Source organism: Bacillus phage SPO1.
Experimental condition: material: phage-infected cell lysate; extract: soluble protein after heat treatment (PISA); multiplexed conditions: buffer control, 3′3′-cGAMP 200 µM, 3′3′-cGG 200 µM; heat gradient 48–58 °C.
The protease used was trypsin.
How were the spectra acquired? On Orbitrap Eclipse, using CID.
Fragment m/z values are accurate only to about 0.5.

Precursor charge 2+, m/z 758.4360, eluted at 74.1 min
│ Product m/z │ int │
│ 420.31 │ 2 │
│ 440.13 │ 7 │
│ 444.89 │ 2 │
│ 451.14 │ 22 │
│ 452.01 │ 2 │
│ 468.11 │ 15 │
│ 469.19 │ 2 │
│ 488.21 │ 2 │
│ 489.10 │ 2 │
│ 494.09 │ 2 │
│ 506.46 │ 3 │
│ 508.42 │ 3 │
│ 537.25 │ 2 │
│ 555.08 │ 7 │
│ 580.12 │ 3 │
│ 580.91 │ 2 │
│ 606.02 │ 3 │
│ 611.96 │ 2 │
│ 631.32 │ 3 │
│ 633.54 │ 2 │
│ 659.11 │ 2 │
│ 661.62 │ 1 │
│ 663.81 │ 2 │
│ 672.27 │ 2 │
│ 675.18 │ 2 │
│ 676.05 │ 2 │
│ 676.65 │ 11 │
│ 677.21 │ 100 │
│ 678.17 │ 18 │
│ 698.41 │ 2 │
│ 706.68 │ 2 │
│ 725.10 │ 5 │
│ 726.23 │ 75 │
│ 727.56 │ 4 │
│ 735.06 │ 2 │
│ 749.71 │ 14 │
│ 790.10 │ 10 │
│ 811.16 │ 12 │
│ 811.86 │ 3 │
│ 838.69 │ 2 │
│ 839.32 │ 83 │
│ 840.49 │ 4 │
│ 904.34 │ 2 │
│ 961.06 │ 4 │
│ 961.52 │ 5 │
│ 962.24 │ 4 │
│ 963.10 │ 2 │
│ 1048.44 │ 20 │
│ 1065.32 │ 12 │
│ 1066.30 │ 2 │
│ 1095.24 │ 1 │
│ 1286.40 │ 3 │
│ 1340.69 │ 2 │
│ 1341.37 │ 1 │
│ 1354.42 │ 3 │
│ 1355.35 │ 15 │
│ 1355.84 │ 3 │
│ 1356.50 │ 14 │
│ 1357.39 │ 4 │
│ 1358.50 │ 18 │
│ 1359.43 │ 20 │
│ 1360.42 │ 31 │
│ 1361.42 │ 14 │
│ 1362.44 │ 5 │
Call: (+304.21)-YSGNIPEK(+304.21) - 99%
Mods: a TMTpro tag on the N-terminus and a TMTpro tag on K8
Mass error: -1.0 ppm
Intensity explained: 60%
Bonds covered: 7 of 7
Observed mass: 1514.857 Da
Order not fixed by the main ion series: none
Explained peaks:
451.14 → y1
580.12 → y2
677.21 → y3
904.34 → y5
961.52 → y6
1048.44 → y7
468.11 → b1
555.08 → b2
726.23 → b4
839.32 → b5
1065.32 → b7
537.25 → b2-H2O
440.13 → a1
452.01 → y1+i
469.19 → b1+i
678.17 → y3+i
840.49 → b5+i
1066.30 → b7+i